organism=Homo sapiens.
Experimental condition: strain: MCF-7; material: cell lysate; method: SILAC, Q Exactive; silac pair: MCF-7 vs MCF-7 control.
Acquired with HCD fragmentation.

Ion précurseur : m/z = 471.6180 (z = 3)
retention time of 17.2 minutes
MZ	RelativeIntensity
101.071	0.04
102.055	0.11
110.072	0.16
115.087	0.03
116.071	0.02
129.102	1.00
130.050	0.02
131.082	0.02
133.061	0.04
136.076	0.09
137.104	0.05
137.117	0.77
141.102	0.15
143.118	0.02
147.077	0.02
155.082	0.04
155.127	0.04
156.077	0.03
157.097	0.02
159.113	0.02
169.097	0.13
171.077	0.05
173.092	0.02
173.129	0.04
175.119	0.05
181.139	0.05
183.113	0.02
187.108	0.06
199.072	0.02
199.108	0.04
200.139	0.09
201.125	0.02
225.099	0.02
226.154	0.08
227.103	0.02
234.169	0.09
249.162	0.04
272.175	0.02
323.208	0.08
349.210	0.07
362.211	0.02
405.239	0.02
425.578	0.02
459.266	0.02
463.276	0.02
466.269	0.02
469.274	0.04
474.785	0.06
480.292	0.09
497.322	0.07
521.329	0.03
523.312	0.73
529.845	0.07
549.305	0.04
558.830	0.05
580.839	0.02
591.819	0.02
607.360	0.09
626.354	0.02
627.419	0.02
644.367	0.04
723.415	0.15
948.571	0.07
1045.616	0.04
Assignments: 175.119: y1+ +R; 272.175: y2+ +P; 497.322: y4+ +PK; 249.162: y4++; 723.415: y6+ +PE; 362.211: y6++; 948.571: y8+ +PK; 474.785: y8++; 1045.616: y9+ +P; 523.312: y9++; 558.830: y10++ +A; 607.360: y11++ +P; 405.239: y11+++; 200.139: b2+ +AK; 480.292: y4-NH3+; 466.269: y8-NH3++; 183.113: b2-NH3+; 323.208: internal PPK; 549.305: internal PPKPE; 102.055: E immonium
Sequence: AKPAPPKPEPKPR (prob. 0.99)
Monoisotopic mass: 1411.8300 Da
Explained intensity: 34%
Bond coverage: 8 of 12
Species: Homo sapiens
Measured neutral mass: 1411.832 Da
Residues whose order the peaks leave open: A1-K2, P6-K7, P8-E9, P10-K11